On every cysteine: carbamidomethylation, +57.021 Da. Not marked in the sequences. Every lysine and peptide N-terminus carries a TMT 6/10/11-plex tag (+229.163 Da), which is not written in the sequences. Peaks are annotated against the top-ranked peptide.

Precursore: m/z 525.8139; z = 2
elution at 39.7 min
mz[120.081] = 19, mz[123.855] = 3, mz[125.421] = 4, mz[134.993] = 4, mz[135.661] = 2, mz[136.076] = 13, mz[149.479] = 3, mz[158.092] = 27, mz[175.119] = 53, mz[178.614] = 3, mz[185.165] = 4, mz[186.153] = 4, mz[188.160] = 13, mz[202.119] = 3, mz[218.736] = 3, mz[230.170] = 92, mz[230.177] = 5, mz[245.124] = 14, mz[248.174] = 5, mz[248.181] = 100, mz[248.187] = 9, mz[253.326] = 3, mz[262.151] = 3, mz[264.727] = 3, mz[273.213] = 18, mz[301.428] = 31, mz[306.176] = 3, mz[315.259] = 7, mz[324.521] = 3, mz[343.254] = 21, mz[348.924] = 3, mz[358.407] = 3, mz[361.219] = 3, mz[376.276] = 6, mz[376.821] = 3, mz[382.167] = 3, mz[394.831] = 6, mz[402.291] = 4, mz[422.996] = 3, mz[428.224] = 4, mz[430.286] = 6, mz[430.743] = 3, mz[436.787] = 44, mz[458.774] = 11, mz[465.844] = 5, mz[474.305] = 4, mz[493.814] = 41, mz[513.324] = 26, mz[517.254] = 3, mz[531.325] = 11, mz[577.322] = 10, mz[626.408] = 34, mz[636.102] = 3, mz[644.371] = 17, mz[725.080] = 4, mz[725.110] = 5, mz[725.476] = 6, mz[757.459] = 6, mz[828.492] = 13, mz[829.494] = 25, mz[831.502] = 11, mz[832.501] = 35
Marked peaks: y1 (175.119); y2 (262.151); y3 (361.219); y4 (474.305); b1 (343.254); b2 (430.286); b3 (577.322); y1-NH3 (158.092); y2-NH3 (245.124); y6-CH4SO (644.371); b3-CH4SO (513.324); b4-CH4SO (626.408); b5-CH4SO (725.476); a1 (315.259); a2 (402.291); precursor-CH4SO^2 (493.814); whole tag (230.170)
Plausible peptides:
* LSM(ox)LVSR	0.99
Chemical formula: C42[13C]4H84N11[15N]O13S | Calculated monoisotopic mass: 1049.6106 Da | Precursor error: +2.5 ppm | Matched intensity: 44% | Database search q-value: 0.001 | Measured neutral mass: 1049.613 Da | Stretches of unproven order: none

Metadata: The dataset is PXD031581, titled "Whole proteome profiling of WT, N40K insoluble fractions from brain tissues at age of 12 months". Organism: Mus musculus. Experimental condition: run type: fraction series; material: hippocampus; time: 12 months of age; extract: RIPA-insoluble fraction (8 M urea, 2% SDS); tmt mix: wild type and N40K transgenic; fraction: 36. Protease: trypsin. The spectra come from Q Exactive HF, and fragmentation was by HCD.